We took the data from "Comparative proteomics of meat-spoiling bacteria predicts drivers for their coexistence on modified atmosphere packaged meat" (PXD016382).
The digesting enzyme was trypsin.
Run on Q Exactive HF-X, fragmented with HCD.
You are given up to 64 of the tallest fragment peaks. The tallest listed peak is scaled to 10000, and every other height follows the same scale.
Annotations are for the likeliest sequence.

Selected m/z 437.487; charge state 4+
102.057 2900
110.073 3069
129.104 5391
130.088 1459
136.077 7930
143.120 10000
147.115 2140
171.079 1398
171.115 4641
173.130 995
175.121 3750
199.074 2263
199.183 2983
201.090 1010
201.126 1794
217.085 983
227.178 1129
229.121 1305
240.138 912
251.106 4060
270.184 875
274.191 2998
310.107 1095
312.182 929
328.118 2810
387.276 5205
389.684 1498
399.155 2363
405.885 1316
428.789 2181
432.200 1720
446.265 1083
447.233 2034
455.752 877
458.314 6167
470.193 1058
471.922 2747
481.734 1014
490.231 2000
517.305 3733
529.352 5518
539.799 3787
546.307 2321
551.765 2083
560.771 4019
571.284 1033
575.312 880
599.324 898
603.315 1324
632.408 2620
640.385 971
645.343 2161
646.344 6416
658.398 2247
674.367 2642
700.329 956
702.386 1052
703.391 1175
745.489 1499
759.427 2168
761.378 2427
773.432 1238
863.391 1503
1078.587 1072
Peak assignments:
- 110.073: H immonium
- 136.077: Y immonium
- 143.120: a(2)
- 171.115: b(2)
- 175.121: y(1)
- 405.885: y(11)^3
- 447.233: y(4)
- 455.752: y(8)^2
- 471.922: y(13)^3
- 539.799: y(10)^2
- 546.307: y(5)
- 599.324: y(11)-H2O^2
- 674.367: y(6)
- 773.432: y(7)
- 1078.587: y(10)
Top candidate: GLYPTHPAHVQVSGQR
P(correct): 0.99
Formula: C77H119N25O22; Calculated mass: 1745.8962 Da; Cleavages seen: 10 of 15; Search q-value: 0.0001; Protein match: Methionyl-tRNA formyltransferase (fmt, A0AB35FYJ5); Taxon: Leuconostoc gelidum; Observed mass: 1745.919 Da; Residues the ladder does not order: G1-L2, P4-T5, P7-A8, S13-Q15
Looks chimeric with: ESEAALVR/2 at m/z 437.74, with b(2) 217.085, y(2) 274.191, y(3) 387.276, y(4) 458.314, y(5) 529.352, y(6) 658.398